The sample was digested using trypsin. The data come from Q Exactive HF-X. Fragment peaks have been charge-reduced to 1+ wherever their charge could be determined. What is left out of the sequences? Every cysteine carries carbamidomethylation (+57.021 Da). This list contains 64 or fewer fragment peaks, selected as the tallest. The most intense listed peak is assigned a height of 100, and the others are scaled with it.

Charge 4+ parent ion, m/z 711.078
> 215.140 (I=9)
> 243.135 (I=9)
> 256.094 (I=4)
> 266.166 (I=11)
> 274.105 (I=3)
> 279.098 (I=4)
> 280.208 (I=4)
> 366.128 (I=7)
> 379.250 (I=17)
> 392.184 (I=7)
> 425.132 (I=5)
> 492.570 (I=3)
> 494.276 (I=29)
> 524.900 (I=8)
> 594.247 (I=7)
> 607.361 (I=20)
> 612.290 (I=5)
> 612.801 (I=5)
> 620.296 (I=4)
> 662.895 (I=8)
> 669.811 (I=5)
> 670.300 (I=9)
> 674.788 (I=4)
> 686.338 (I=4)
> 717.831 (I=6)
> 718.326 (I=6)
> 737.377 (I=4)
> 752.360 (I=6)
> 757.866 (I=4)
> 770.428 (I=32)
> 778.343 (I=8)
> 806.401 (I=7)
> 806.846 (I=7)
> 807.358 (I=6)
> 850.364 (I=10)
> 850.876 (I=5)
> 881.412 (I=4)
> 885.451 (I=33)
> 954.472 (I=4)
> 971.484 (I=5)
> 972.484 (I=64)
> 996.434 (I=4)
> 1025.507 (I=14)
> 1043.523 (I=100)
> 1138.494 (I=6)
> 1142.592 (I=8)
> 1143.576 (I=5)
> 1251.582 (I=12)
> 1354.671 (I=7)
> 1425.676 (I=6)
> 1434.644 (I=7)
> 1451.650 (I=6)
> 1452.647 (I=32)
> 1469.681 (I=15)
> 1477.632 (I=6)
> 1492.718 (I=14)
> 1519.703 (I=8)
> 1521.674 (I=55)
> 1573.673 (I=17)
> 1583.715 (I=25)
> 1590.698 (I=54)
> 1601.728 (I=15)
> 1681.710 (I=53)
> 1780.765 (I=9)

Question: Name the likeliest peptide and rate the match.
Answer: IETM[Oxidation]NK[Label:2H(4)]S[Phospho]PHISNCSVASDYLDLDK[Label:2H(4)] (95%)

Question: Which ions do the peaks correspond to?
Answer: 266.166 y2, 379.250 y3, 494.276 y4, 607.361 y5, 770.428 y6, 885.451 y7, 972.484 y8, 1043.523 y9, 1142.592 y10, 752.360 y13 2+, 243.135 b2, 737.377 b6, 1138.494 b9, 1251.582 b10, 669.811 b11 2+, 1452.647 b12, 806.846 b13 2+, 850.364 b14 2+, 954.472 y8-H2O, 1025.507 y9-H2O, 806.401 b7-H3PO4, 1354.671 b12-H3PO4, 1434.644 b12-H2O, 717.831 b12-H2O 2+, 718.326 b12-NH3 2+, 757.866 b13-H3PO4 2+, 1601.728 b14-H3PO4, 1681.710 b14-H2O, 1780.765 b15-H2O, 215.140 a2, 256.094 internal ASD-H2O, 274.105 internal ASD, 279.098 internal DY, 366.128 internal SDY, 392.184 internal DYL